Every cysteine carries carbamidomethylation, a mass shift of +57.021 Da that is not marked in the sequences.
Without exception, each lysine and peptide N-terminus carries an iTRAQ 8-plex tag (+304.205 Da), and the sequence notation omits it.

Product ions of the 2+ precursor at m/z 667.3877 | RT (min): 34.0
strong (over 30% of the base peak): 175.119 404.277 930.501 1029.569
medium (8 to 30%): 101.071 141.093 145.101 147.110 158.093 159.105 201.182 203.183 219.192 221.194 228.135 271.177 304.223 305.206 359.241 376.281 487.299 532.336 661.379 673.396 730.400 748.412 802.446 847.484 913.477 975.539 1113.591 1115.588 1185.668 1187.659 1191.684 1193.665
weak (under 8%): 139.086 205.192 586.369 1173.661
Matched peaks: 175.119 y1 | 359.241 y3 | 487.299 y4 | 586.369 y5 | 673.396 y6 | 802.446 y7 | 930.501 y8 | 404.277 b1 | 532.336 b2 | 661.379 b3 | 748.412 b4 | 847.484 b5 | 975.539 b6 | 158.093 y1-NH3 | 271.177 y2-NH3 | 913.477 y8-NH3 | 730.400 b4-H2O | 1029.569 b7-NH3 | 376.281 a1 | 228.135 int VQ | 101.071 immonium Q
Rank 1: VQESVQALR
Posterior probability: 99%
Chemical formula: C50[13C]7H100N17[15N]O18; Error: -4.5 ppm; Backbone bonds with an ion: 7 of 8; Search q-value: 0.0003

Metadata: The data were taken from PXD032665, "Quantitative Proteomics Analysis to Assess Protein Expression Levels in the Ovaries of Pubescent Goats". Organism of origin: Capra hircus. Recorded for this sample: strain: Anhui white goat; material: ovary; itraq mix: prepubertal and pubertal ovaries. Digestion enzyme: trypsin. The instrument used was Q Exactive HF.